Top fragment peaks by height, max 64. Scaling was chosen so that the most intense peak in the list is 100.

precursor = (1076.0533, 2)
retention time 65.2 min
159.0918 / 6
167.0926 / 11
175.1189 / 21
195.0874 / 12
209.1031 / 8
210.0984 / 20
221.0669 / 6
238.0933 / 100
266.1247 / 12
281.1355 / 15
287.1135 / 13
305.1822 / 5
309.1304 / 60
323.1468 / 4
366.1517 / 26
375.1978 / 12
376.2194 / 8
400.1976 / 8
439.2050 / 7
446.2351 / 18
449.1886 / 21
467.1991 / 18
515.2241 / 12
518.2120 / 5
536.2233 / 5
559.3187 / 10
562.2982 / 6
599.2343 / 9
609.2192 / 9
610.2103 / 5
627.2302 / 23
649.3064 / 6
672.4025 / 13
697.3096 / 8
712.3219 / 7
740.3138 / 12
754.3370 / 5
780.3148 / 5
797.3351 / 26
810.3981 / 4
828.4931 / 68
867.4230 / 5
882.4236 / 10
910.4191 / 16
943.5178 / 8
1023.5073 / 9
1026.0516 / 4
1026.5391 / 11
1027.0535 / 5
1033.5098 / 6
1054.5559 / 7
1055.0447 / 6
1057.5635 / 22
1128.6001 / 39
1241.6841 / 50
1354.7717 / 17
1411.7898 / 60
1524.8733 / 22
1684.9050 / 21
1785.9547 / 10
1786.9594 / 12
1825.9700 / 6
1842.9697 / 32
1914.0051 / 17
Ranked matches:
#1 [Carbamyl]-GHAGTC[Carbamidomethyl]LGILANDGVLLAAER (very strong, 99%)
Elemental formula: C90H151N29O30S
Monoisotopic mass: 2150.0902 Da
Share of listed intensity explained: 82%
Cleavages seen: 17 of 20
From protein: Proteasome subunit alpha type-4 (PSMA4, P25789)
Position in protein: 29-49
Protein's organism: Homo sapiens
Observed mass: 2150.092 Da
Peak identities: [(238.0933, "b2"), (828.4931, "y8"), (1411.7898, "y14"), (309.1304, "b3"), (1241.6841, "y12"), (1128.6001, "y11"), (1842.9697, "y18"), (797.3351, "b8"), (366.1517, "b4"), (627.2302, "b6"), (1057.5635, "y10"), (1524.8733, "y15"), (175.1189, "y1"), (1684.9050, "y16"), (449.1886, "b5-18"), (210.0984, "a2"), (446.2351, "y4"), (467.1991, "b5"), (1914.0051, "y19"), (1354.7717, "y13"), (910.4191, "b9"), (281.1355, "a3"), (672.4025, "y6"), (375.1978, "y3"), (266.1247, "HAG internal"), (740.3138, "b7"), (1786.9594, "y17 M+1"), (882.4236, "a9"), (559.3187, "y5"), (1785.9547, "y17"), (1023.5073, "b10"), (609.2192, "b6-18"), (599.2343, "a6"), (209.1031, "HA internal"), (943.5178, "y9"), (712.3219, "a7"), (439.2050, "a5")]

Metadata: Sampled organism(s): Homo sapiens. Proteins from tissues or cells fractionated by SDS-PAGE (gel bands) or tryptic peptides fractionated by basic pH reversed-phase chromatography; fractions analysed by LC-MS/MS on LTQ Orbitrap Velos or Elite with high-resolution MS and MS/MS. Conditions of this sample: clinical group: histologically normal; time: adult; material: monocytes; extract: basic reversed-phase peptide fractionation; method: basic reversed-phase fractionation, LTQ Orbitrap Elite; fraction: 23. MS/MS fragmentation: HCD.